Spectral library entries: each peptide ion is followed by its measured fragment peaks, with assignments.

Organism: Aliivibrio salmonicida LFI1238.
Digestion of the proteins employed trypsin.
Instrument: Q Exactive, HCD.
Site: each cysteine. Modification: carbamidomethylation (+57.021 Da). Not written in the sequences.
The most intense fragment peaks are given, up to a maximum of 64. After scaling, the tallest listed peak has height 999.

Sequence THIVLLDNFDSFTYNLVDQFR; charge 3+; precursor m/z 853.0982
183.149 ... 212; 185.165 ... 208 "int IV-CO"; 187.071 ... 225;
195.088 ... 207; 197.129 ... 516; 199.108 ... 257;
199.181 ... 294; 200.139 ... 192 "int NL-CO"; 201.087 ... 196;
201.123 ... 267; 212.103 ... 216; 213.160 ... 323 "int IV";
215.139 ... 220; 227.102 ... 479; 228.134 ... 257 "int NL";
230.077 ... 175 "int DN"; 237.123 ... 194; 239.114 ... 958 "b2";
240.098 ... 196; 242.186 ... 747; 243.134 ... 206;
244.093 ... 259 "int DQ"; 249.123 ... 192 "int FT"; 278.113 ... 186 "int YN";
322.188 ... 242 "y2"; 332.124 ... 185; 339.166 ... 200;
343.162 ... 203 "int LDN"; 352.198 ... 956 "b3"; 382.208 ... 179;
388.255 ... 202; 450.246 ... 900 "y3"; 451.270 ... 473 "b4";
564.350 ... 591 "b5"; 565.273 ... 944 "y4"; 600.336 ... 504;
620.321 ... 173; 664.341 ... 999 "y5"; 672.403 ... 371;
677.433 ... 411 "b6"; 777.425 ... 500 "y6"; 792.460 ... 266 "b7";
811.412 ... 178; 864.390 ... 190; 874.440 ... 192 "y7-NH3";
891.467 ... 898 "y7"; 906.507 ... 269 "b8"; 937.536 ... 189;
963.468 ... 201; 992.470 ... 190; 1009.007 ... 267;
1037.505 ... 190 "y8-NH3"; 1049.506 ... 175; 1054.530 ... 523 "y8";
1093.625 ... 175; 1096.545 ... 174; 1121.539 ... 206;
1123.557 ... 243; 1155.580 ... 513 "y9"; 1225.664 ... 174;
1234.616 ... 185; 1302.649 ... 181 "y10"; 1371.729 ... 272;
1435.727 ... 417
Confidence: firm, 99%

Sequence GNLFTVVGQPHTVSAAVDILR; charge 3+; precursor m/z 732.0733
155.045 ... 199 "b2-NH3"; 166.061 ... 75; 171.149 ... 63 "int VV-CO";
172.072 ... 999 "b2"; 173.128 ... 260 "int TV-CO"; 175.119 ... 254 "y1";
183.113 ... 84 "int TV-H2O"; 186.087 ... 136 "int GQ"; 199.144 ... 83 "int VV";
199.181 ... 99; 200.139 ... 139 "int NL-CO"; 201.123 ... 301 "int TV";
207.124 ... 94 "int PH-CO"; 228.134 ... 103 "int NL"; 229.118 ... 70 "int DI";
231.113 ... 109 "int FT-H2O"; 233.165 ... 184 "int LF-CO"; 235.119 ... 611 "int PH";
239.114 ... 62 "int HT"; 240.134 ... 203; 249.123 ... 111 "int FT";
257.161 ... 211 "a3"; 261.160 ... 107 "int LF"; 285.156 ... 710 "b3";
330.181 ... 148; 336.167 ... 63 "int PHT"; 339.203 ... 65;
368.193 ... 63; 387.203 ... 175; 401.287 ... 344 "y3";
467.261 ... 78; 484.204 ... 96; 498.234 ... 91;
516.313 ... 73 "y4"; 548.203 ... 70; 569.308 ... 77;
573.310 ... 160; 582.330 ... 101 "y11-H2O^2"; 591.336 ... 113 "y11^2";
597.299 ... 81; 614.329 ... 84 "b6-H2O"; 630.857 ... 257 "y12-H2O^2";
639.862 ... 460 "y12^2"; 686.426 ... 83 "y6"; 688.336 ... 122;
695.383 ... 90 "y13-NH3^2"; 757.458 ... 112 "y7"; 773.429 ... 80 "y15-NH3^2";
781.936 ... 326 "y15^2"; 801.421 ... 284; 831.475 ... 202 "y16^2";
844.488 ... 439 "y8"; 881.994 ... 281 "y17^2"; 914.505 ... 157;
926.463 ... 72; 943.557 ... 320 "y9"; 955.528 ... 132 "y18^2";
1026.595 ... 123 "y10-H2O"; 1027.595 ... 133 "y10-H2O iso1"; 1044.605 ... 536 "y10";
1076.570 ... 61; 1181.664 ... 149 "y11"; 1278.717 ... 769 "y12";
1463.798 ... 119 "y14"
Confidence: firm, 99%

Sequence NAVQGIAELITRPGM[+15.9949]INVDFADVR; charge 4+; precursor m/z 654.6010
186.087 ... 106 "b2"; 187.108 ... 31; 187.144 ... 999;
199.180 ... 38; 201.087 ... 50; 201.123 ... 48;
215.103 ... 35; 215.139 ... 262; 226.118 ... 35;
228.134 ... 85; 229.118 ... 39; 235.107 ... 29;
240.134 ... 48; 257.160 ... 33 "a3"; 268.129 ... 33 "b3-NH3";
274.187 ... 473 "y2"; 284.124 ... 30; 285.155 ... 149 "b3";
299.171 ... 40 "int AVQ"; 314.170 ... 27 "int IAE"; 315.165 ... 42;
328.186 ... 42; 400.255 ... 28; 413.214 ... 32 "b4";
421.727 ... 474; 460.250 ... 39 "y4"; 470.235 ... 27 "b5";
478.271 ... 31; 506.780 ... 54; 530.304 ... 51;
559.331 ... 150; 583.320 ... 28 "b6"; 607.319 ... 174 "y5";
666.823 ... 35; 668.334 ... 31; 674.357 ... 81;
722.344 ... 149 "y6"; 745.395 ... 98; 771.904 ... 40 "y14-CH4SO^2";
783.399 ... 34 "b8"; 786.386 ... 28; 803.903 ... 50 "y14^2";
811.410 ... 31; 821.413 ... 60 "y7"; 825.421 ... 35;
828.447 ... 31 "y15-CH4SO^2"; 842.446 ... 880; 860.450 ... 39 "y15^2";
860.949 ... 45 "y15^2 iso1"; 905.398 ... 47; 917.484 ... 34;
955.531 ... 42; 1012.553 ... 231; 1018.482 ... 122;
1131.567 ... 51; 1162.536 ... 57; 1218.601 ... 34;
1232.616 ... 60; 1275.621 ... 152; 1332.641 ... 67;
1445.726 ... 104; 1530.817 ... 28; 1558.809 ... 36;
1559.811 ... 38
Confidence: good, 90%